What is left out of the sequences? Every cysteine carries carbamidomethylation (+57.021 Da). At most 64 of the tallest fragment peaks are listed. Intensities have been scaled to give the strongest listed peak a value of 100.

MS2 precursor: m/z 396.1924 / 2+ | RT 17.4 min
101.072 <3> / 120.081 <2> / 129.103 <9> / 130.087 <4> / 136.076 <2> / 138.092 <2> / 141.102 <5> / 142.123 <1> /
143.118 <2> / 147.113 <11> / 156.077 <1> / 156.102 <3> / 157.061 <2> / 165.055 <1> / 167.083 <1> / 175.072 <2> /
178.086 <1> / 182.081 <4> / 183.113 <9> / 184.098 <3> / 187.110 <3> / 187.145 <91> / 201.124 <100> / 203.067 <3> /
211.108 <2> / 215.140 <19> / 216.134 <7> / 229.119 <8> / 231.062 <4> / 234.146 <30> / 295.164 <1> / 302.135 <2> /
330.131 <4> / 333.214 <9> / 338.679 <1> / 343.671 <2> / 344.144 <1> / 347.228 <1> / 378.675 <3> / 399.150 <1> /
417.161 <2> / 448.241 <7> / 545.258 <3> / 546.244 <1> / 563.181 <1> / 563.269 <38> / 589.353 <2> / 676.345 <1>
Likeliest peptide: DLDDVSK
How sure: very high, 99%
Chemical formula: C32H54N8O15
Theoretical neutral mass: 790.3709 Da
Mass error: -0.8 ppm
Explained intensity: 60%
Backbone bonds with an ion: 6 of 6
Protein match: t-SNARE coiled-coil homology domain-containing protein (AXG93_1160s1150, A0A176VLB9)
Position in protein: 218-224
Taxon: Marchantia polymorpha
Neutral mass: 790.370 Da
Order not shown by the fragments: none
Assigned peaks:
101.072 <3> = ? / 120.081 <2> = ? / 129.103 <9> = y1-18 / 130.087 <4> = y1-17 / 136.076 <2> = ? / 138.092 <2> = ? / 141.102 <5> = ? / 142.123 <1> = ? /
143.118 <2> = ? / 147.113 <11> = y1 / 156.077 <1> = ? / 156.102 <3> = ? / 157.061 <2> = ? / 165.055 <1> = ? / 167.083 <1> = ? / 175.072 <2> = ? /
178.086 <1> = ? / 182.081 <4> = ? / 183.113 <9> = ? / 184.098 <3> = ? / 187.110 <3> = internal VS / 187.145 <91> = ? / 201.124 <100> = a2 / 203.067 <3> = internal DD-28 /
211.108 <2> = b2-18 / 215.140 <19> = ? / 216.134 <7> = y2-18 / 229.119 <8> = b2 / 231.062 <4> = internal DD / 234.146 <30> = y2 / 295.164 <1> = ? / 302.135 <2> = internal DVS /
330.131 <4> = internal DDV / 333.214 <9> = y3 / 338.679 <1> = y6^2 / 343.671 <2> = ? / 344.144 <1> = b3 / 347.228 <1> = ? / 378.675 <3> = ? / 399.150 <1> = ? /
417.161 <2> = internal DDVS / 448.241 <7> = y4 / 545.258 <3> = y5-18 / 546.244 <1> = y5-17 / 563.181 <1> = ? / 563.269 <38> = y5 / 589.353 <2> = ? / 676.345 <1> = ?

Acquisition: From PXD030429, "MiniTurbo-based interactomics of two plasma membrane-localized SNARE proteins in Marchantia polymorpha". Origin (species): Marchantia polymorpha. Digestion was done with trypsin. Peptides were fragmented with HCD and the spectra were recorded on Q Exactive.